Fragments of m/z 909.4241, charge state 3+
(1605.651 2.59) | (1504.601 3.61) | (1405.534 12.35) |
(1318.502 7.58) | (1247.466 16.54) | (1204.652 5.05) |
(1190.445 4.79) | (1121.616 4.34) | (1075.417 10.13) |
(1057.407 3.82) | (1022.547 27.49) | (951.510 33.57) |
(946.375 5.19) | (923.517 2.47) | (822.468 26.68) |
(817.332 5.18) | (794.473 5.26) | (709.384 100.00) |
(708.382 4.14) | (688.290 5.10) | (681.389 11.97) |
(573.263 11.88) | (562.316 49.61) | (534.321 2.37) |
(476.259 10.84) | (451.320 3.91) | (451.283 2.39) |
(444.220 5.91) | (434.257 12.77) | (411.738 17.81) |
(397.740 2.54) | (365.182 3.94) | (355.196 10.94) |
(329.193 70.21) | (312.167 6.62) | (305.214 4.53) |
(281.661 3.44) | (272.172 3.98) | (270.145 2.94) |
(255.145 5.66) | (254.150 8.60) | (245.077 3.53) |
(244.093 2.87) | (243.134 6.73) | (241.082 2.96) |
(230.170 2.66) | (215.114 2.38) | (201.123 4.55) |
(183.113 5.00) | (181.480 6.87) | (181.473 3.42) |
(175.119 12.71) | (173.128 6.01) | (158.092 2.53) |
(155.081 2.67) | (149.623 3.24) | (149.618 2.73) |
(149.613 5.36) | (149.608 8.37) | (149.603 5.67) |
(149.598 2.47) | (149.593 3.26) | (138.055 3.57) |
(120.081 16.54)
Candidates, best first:
1. (+304.21)-EQFIEAVTVSAGDEEEDEDGPR (99%)
Monoisotopic mass: 2725.2527 Da | Precursor mass error: -0.8 ppm | Explained intensity: 81% | Cleavages seen: 21 of 21 | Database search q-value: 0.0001 | Neutral mass: 2725.250 Da
Labelled peaks: 709.38 is b(3), 329.19 is y(3), 562.32 is b(2), 951.51 is b(5), 1022.55 is b(6), 822.47 is b(4), 120.08 is immonium F, 1247.47 is y(11), 434.26 is b(1), 175.12 is y(1), 1405.53 is y(13), 681.39 is a(3), 573.26 is y(5), 1075.42 is y(9), 1318.50 is y(12), 243.13 is IE internal, 312.17 is y(3)-NH3, 173.13 is VT-CO internal, 444.22 is y(4), 255.15 is y(2)-NH3, 794.47 is a(4), 946.38 is y(8), 817.33 is y(7), 688.29 is y(6), 1204.65 is b(8)-H2O, 183.11 is VT-H2O internal, 1190.45 is y(10), 201.12 is VT internal, 305.21 is whole tag, 1121.62 is b(7), 272.17 is y(2), 1057.41 is y(9)-H2O, 1504.60 is y(14), 245.08 is DE internal, 244.09 is AGD internal, 155.08 is GP internal, 1605.65 is y(15), 158.09 is y(1)-NH3, 923.52 is a(5), 534.32 is a(2)

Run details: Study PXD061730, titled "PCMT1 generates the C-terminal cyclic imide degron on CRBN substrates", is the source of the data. The study covers Homo sapiens and Mus musculus. Recorded for this sample: run type: fraction series; material: hippocampus; tmt channels: wild type and Crbn knockout mice (4 each); fraction: 7. The peptides come from proteins digested with trypsin. The peptide ions were fragmented by HCD; the mass spectrometer was Orbitrap Eclipse.